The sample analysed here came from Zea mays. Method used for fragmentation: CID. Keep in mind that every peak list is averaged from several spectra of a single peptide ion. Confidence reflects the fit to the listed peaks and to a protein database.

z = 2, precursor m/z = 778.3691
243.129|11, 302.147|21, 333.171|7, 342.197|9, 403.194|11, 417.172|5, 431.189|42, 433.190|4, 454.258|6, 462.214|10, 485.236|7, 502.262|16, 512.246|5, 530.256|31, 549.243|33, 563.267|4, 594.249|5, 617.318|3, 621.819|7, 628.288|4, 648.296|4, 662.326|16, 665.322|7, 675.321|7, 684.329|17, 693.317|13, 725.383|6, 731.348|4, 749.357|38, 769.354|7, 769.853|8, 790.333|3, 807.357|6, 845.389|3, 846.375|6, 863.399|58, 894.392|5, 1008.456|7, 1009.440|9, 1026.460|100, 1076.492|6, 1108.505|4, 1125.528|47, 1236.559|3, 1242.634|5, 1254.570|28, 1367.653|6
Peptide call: GMLEVYNSLSEEGK
Certainty: confident, 99%
Chemical formula: C66H106N16O25S; Theoretical neutral mass: 1554.7236 Da
Marked peaks:
LE internal: 243.13
b3: 302.15
y3: 333.17
LEV internal: 342.20
a4: 403.19
b4: 431.19
y4: 462.21
a5: 502.26
b5-18: 512.25
b5: 530.26
y5: 549.24
y10(2+): 563.27
y6: 662.33
a6: 665.32
y12(2+): 684.33
b6: 693.32
y7-18: 731.35
y7: 749.36
parent-18(2+): 769.35
parent-17(2+): 769.85
b7-17: 790.33
b7: 807.36
y8-18: 845.39
y8-17: 846.38
y8: 863.40
b8: 894.39
y9-18: 1008.46
y9-17: 1009.44
y9: 1026.46
b10-18: 1076.49
y10-17: 1108.51
y10: 1125.53
y11-18: 1236.56
y11: 1254.57
y12: 1367.65